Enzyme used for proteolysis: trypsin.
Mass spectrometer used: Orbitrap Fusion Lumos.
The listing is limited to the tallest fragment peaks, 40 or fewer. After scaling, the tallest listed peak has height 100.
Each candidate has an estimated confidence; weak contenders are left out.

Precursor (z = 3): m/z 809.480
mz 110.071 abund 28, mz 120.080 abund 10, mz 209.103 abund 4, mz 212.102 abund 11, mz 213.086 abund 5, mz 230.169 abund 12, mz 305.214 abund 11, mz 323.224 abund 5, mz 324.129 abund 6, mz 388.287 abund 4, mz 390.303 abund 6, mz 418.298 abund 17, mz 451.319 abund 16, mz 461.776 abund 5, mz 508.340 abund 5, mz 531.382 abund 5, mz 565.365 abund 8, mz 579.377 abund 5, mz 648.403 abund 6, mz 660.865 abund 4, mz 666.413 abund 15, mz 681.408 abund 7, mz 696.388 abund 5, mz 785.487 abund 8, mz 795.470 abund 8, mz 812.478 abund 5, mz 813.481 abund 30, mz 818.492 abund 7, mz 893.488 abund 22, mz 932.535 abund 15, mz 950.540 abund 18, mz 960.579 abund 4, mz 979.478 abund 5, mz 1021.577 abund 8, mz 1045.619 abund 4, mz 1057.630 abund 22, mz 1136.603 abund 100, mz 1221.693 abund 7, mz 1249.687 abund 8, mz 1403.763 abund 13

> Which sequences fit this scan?
[+304.2071]-ILSAENIPNLPPGGGLAGK[+304.2071] - confident

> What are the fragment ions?
y9	1057.630
b1	418.298
y1	451.319
b6	932.535
int PGG	212.102
cleaved tag	305.214
b5	818.492
a1	390.303
y3	579.377
y2	508.340
b2	531.382
y8	960.579
b7	1045.619

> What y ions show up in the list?
y1, y2, y3, y8 and y9.

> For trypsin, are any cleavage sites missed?
No missed cleavages.

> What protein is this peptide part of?
Protein phosphatase 1B (Ppm1b, P36993), residues 341 to 359.